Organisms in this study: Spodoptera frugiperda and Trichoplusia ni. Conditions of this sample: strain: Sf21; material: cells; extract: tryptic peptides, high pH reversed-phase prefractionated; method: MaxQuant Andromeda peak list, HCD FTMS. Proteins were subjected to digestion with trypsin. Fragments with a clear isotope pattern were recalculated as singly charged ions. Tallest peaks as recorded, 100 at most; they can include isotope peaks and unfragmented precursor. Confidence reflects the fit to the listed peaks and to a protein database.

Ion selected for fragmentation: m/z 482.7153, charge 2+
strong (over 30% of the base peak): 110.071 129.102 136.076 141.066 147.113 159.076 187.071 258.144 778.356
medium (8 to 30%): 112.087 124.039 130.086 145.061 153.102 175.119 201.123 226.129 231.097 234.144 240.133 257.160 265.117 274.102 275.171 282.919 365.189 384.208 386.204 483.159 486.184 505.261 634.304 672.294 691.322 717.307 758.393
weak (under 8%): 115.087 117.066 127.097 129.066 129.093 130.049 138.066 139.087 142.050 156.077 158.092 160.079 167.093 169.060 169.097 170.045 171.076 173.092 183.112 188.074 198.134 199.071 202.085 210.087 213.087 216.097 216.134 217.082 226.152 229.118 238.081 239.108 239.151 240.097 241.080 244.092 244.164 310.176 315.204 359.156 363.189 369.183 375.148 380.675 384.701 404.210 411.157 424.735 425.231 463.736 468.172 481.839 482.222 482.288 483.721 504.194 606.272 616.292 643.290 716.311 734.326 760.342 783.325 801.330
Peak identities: 129.102 is y1-H2O, 130.086 is y1-NH3, 147.113 is y1, 159.076 is a2, 160.079 is a2 iso1, 169.060 is b2-H2O, 187.071 is b2, 188.074 is b2 iso1, 257.160 is y2-H2O, 258.144 is y2-NH3, 274.102 is b3, 275.171 is y2, 359.156 is internal TEQ, 375.148 is internal SGET, 380.675 is y7-H2O++, 386.204 is y3-H2O, 404.210 is y3, 505.261 is y4, 616.292 is y5-H2O, 634.304 is y5, 691.322 is y6, 760.342 is y7-H2O, 778.356 is y7
Ranking:
#1 GESGETEQK (99%)
Elemental formula: C37H61N11O19
Error: +1.6 ppm
Explained intensity: 47%
Cleavages seen: 7 of 8
Measured neutral mass: 963.416 Da
Termini: one end was not made by the enzyme
Order taken from the database: G1-E2